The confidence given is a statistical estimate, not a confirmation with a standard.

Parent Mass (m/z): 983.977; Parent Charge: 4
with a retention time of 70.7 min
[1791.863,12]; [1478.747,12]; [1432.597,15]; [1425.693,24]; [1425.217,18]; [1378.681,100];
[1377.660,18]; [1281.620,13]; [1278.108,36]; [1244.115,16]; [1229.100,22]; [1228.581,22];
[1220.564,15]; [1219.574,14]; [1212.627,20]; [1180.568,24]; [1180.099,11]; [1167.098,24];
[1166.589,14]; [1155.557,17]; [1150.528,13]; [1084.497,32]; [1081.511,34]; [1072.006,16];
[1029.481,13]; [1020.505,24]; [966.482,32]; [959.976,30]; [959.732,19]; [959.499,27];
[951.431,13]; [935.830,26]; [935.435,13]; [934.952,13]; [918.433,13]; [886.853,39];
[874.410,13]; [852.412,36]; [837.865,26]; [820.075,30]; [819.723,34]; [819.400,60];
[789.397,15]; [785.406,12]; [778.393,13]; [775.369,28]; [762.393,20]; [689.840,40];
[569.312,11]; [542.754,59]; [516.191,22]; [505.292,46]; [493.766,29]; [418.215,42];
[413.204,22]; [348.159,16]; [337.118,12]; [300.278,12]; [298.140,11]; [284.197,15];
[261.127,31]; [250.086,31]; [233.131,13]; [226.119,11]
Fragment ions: PQ internal 226.12; b4-NH3++ 250.09; PAE internal 298.14; PTDV internal 413.20; b4-H3PO4 418.22; b9-H3PO4++ 493.77; y4 505.29; b4 516.19; b9++ 542.75; PR(+6.02)PPD internal 569.31; y13++ 689.84; y7 762.39; b6 775.37; y8 819.40; b24+++ 852.41; b26+++ 918.43; parent-H3PO4++++ 959.50; y9 966.48; b20++ 1072.01; y10 1081.51; b9 1084.50; y11 1180.57; b23-H2O++ 1219.57; b23++ 1228.58; b24-H3PO4++ 1229.10; b24++ 1278.11; y12 1281.62; y13 1378.68; y28++ 1425.22
Sequence: GR(+6.02)ES(+79.97)PR(+6.02)PPDPATDSASK(+4.03)PAEPTDVPTVDFGGAEPQEK(+4.03)
ID confidence: fairly confident
Modified residues: a heavy SILAC label on R2, phosphorylation on S4, a heavy SILAC label on R6, a SILAC label on K17 and a SILAC label on K37; Formula: C151[13C]12H247[2H]8N46O64P; Calculated mass: 3931.8756 Da; Intensity explained: 58%; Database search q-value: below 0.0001; From protein: Transcription factor TFIIIB component B'' homolog (BDP1, A6H8Y1); Position in protein: 30-66; Measured neutral mass: 3931.879 Da; Order not fixed by the main ion series: G1-S4, P5-R6, P7-D9, P10-E20, P21-D23, G31-E33, P34-K37

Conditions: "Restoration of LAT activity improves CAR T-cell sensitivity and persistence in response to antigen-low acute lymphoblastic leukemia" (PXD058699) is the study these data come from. The sample material stems from Homo sapiens. Sample conditions: strain: Jurkat (CD22BBz CAR clone) co-incubated with NALM6; material: cells; time: 15 min co-incubation; extract: phosphopeptides (TiO2 and Fe-NTA enrichment); fraction: high pH fraction 5. The peptides come from proteins digested with trypsin. The spectra come from Q Exactive HF-X, and fragmentation was by HCD.